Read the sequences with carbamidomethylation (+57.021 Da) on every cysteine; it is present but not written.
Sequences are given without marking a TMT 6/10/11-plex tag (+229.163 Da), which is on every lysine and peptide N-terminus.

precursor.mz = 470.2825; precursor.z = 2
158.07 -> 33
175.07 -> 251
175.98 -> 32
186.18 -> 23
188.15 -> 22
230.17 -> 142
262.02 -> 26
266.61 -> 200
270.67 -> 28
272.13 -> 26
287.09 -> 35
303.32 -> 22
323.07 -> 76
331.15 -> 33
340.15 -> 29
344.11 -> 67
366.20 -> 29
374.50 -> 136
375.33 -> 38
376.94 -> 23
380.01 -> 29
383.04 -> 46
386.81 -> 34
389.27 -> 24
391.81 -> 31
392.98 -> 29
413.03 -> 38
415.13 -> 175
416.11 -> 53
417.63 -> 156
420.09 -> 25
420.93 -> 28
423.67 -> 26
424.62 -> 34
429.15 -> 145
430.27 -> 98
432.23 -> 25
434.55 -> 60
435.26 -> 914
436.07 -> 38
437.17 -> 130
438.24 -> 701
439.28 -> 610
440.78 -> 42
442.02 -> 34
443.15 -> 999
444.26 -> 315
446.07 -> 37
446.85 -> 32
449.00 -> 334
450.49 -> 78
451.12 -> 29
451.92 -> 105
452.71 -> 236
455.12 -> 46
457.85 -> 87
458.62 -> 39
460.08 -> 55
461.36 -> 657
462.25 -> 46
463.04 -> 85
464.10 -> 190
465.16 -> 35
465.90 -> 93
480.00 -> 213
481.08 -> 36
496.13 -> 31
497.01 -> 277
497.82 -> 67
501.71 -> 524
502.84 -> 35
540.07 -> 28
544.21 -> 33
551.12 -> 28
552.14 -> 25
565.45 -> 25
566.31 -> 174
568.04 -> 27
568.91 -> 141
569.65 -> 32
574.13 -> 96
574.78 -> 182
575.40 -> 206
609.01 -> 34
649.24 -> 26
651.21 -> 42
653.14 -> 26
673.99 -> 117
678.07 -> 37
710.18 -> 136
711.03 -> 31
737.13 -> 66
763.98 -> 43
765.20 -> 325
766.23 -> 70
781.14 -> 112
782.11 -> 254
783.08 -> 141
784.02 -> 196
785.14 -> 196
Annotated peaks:
175.07 → y1
287.09 → b1
344.11 → b2
415.13 → a3
443.15 → b3
444.26 → b3 M+1
461.36 → precursor-18^2
497.01 → y4
497.82 → y4 M+1
653.14 → y6
765.20 → b6
766.23 → b6 M+1
Putative peptide: GGVPPQR
Assignment confidence: fairly high, 85%
Modified residues: only the fixed ones
Monoisotopic mass: 938.5501 Da
Precursor mass error: +0.4 ppm
Share of listed intensity explained: 26%
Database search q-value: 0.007
Order taken from the database: P4-Q6

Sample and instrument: The sample was prepared from Mus musculus. Digestion protease: trypsin. Tandem mass spectra were obtained by CID. Fragment tolerance: 0.5 m/z.